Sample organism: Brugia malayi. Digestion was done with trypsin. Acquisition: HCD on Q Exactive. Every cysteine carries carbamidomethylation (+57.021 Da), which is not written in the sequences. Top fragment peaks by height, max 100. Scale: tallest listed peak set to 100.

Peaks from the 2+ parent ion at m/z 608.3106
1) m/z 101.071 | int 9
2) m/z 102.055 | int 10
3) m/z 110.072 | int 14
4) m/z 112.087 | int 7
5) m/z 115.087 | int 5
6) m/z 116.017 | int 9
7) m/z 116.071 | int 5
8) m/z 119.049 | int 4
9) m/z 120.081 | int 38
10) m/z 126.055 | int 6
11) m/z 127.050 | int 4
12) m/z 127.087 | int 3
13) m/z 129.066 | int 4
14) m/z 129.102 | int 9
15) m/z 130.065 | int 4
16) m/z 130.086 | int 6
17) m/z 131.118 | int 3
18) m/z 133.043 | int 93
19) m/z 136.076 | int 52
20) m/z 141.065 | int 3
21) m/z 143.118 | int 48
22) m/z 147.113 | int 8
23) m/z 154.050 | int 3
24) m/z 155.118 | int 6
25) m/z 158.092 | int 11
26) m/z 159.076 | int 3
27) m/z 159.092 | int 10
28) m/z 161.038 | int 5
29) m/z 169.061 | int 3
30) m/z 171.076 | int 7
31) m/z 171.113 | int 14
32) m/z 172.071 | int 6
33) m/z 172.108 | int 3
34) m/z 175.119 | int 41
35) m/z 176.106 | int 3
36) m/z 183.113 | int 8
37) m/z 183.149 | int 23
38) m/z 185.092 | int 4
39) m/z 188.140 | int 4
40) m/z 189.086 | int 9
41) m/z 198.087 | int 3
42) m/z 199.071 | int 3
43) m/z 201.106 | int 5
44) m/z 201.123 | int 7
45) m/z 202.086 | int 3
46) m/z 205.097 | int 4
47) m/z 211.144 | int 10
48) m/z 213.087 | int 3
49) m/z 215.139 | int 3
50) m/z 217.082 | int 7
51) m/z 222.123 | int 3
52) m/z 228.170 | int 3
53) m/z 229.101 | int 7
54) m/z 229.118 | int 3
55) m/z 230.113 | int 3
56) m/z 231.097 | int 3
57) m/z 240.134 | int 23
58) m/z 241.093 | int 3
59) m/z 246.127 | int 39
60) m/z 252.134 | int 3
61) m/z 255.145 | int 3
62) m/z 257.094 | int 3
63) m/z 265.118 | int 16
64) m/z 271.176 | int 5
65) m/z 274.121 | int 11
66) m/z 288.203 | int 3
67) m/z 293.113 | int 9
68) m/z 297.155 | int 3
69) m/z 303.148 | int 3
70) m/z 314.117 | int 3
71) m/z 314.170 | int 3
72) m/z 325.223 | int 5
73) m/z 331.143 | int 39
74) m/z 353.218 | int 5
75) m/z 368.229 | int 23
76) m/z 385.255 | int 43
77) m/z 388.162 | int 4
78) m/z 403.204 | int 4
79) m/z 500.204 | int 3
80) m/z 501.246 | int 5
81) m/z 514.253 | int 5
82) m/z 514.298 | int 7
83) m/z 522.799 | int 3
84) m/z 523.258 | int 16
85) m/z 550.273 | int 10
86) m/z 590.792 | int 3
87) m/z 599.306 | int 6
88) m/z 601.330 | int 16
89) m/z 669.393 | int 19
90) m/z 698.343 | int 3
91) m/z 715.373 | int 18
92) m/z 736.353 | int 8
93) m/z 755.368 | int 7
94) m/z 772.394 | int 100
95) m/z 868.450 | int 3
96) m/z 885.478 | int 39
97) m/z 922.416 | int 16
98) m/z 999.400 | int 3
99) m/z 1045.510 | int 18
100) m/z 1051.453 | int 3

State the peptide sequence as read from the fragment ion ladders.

Precursor: m/z 608.3106; charge: 2+; neutral mass: 1214.607 Da.

y ions: C-terminus first, starting mass water plus a proton (19.018):
y1 175.119: +156.101 = R
y2 288.203: +113.084 = L/I
y3 385.255: +97.052 = P
y4 514.298: +129.043 = E
y5 601.330: +87.032 = S
y6 715.373: +114.043 = N
y7 772.394: +57.021 = G
y8 885.478: +113.084 = L/I
y9 1045.510: +160.032 = C(+57.02)
Interval from the last y ion to the full peptide (MH+): 170.10 = a mass that would fit A + V, or G + L/I

Take a proton (1.007) as the start and read the b series from the N-terminus:
b2 171.113: +170.106 = a mass that would fit A + V, or G + L/I
b3 331.143: +160.030 = C(+57.02)
b5 501.246: +170.103 = a mass that would fit A + V, or G + L/I

What the steps support is <170.106>CLGNSEPLR; they leave the rest open. Each L may be isoleucine.

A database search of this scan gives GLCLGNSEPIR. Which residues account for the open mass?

GL weighs 170.106, for the gap of 170.106.
Whole peptide: calculated 1214.608 Da, measured 1214.607.

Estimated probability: 99%
Fragment ions: y1 +R = 175.119, y2 +I = 288.203, y3 +P = 385.255, y4 +E = 514.298, y5 +S = 601.330, y6 +N = 715.373, y7 +G = 772.394, y8 +L = 885.478, y9 +C = 1045.510, y9²⁺ = 523.258, b2 +GL = 171.113, b3 +C = 331.143, b5 +LG = 501.246, y1-NH3 = 158.092, y2-NH3 = 271.176, y3-NH3 = 368.229, y6-NH3 = 698.343, y7-NH3 = 755.368, y8-NH3 = 868.450, y9-H2O²⁺ = 514.253, a2 = 143.118, a3 = 303.148, precursor-H2O²⁺ = 599.306, int GN = 172.071, int PI-CO = 183.149, int SE-CO = 189.086, int SE-H2O = 199.071, int PI = 211.144, int SE = 217.082, int LC-CO = 246.127, int LC = 274.121, E immonium = 102.055, R-NH3 immonium = 112.087, C(cam) immonium = 133.043